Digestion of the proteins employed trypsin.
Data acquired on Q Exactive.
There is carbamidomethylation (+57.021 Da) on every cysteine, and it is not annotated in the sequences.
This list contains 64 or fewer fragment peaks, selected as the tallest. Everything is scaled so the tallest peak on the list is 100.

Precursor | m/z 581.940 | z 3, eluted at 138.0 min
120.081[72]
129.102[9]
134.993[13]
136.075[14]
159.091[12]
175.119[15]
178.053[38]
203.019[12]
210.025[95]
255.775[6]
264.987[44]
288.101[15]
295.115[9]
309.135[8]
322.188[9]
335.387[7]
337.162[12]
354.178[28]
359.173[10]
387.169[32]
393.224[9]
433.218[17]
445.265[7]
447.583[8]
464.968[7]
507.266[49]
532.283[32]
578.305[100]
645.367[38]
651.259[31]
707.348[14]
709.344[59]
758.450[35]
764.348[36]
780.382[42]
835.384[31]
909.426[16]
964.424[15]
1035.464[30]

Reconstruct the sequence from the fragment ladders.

From precursor m/z 581.940 and charge 3+, the neutral mass comes to 1742.798 Da.

y series, read from the C-terminus, starting from water plus a proton (19.018):
y1 175.119: +156.101 = R
y2 322.188: +147.069 = F
y3 393.224: +71.036 = A
y4 507.266: +114.042 = N
y5 578.305: +71.039 = A
y6 709.344: +131.039 = M
y7 780.382: +71.038 = A
y8 909.426: +129.044 = E
What is left from the last y ion to MH+: 834.38 = a gap, left open

b ions, from the N-terminus, starting at a proton (1.007):
b ion 651.259: +650.252 = a gap, left open
b ion 764.348: +113.089 = L/I
b ion 835.384: +71.036 = A
b ion 964.424: +129.040 = E
b ion 1035.464: +71.040 = A

That gives <gap 650.252>LAEAMANAFR; these steps do not settle the rest. I and L are not distinguished.

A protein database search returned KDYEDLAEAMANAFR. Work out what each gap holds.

650.252 = KDYED (calculated 650.255)
Total: 1742.793 Da calculated, 1742.798 Da from the precursor.

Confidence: very strong
Annotation: 578.305 y5 | 120.081 imm. F | 709.344 y6 | 507.266 y4 | 780.382 y7 | 764.348 b6 | 835.384 b7 | 651.259 b5 | 1035.464 b9 | 909.426 y8 | 964.424 b8 | 175.119 y1 | 136.075 imm. Y | 393.224 y3 | 322.188 y2